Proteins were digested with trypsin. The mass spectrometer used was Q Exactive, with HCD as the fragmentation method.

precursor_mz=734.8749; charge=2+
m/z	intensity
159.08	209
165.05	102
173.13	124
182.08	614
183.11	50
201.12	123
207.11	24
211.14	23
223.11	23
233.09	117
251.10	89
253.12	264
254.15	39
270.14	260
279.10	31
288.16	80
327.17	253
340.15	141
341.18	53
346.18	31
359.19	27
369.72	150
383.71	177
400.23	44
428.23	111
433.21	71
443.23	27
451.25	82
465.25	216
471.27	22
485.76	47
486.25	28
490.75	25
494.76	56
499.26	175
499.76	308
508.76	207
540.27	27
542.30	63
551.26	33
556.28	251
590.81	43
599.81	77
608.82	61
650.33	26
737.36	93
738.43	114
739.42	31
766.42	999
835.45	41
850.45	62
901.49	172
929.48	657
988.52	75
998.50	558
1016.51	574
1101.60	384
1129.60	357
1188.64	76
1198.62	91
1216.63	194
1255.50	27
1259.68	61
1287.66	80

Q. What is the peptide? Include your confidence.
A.
- DRGVAGPLYSISAY [almost certain]

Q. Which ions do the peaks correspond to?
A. {"159.08": "int. SA", "173.13": "int. SI-CO", "182.08": "y1", "183.11": "int. SI-H2O", "201.12": "int. SI", "211.14": "int. PL", "223.11": "int. YS-CO", "233.09": "int. YS-H2O", "251.10": "int. YS", "253.12": "y2", "270.14": "int. SIS-H2O", "288.16": "int. SIS", "327.17": "b7++", "340.15": "y3", "359.19": "int. SISA", "383.71": "b8++", "400.23": "a4", "428.23": "b4", "465.25": "b9++", "471.27": "a5", "499.26": "b5", "499.76": "b10-H2O++", "508.76": "b10++", "540.27": "y5", "556.28": "b6", "599.81": "b12-H2O++", "608.82": "b12++", "738.43": "a8", "766.42": "b8", "901.49": "a9", "929.48": "b9", "988.52": "a10", "998.50": "b10-H2O", "1016.51": "b10", "1101.60": "a11", "1129.60": "b11", "1188.64": "a12", "1198.62": "b12-H2O", "1216.63": "b12", "1259.68": "a13", "1287.66": "b13"}

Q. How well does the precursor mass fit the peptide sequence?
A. The theoretical value, m/z 734.8752, yields a relative error of -0.4 ppm.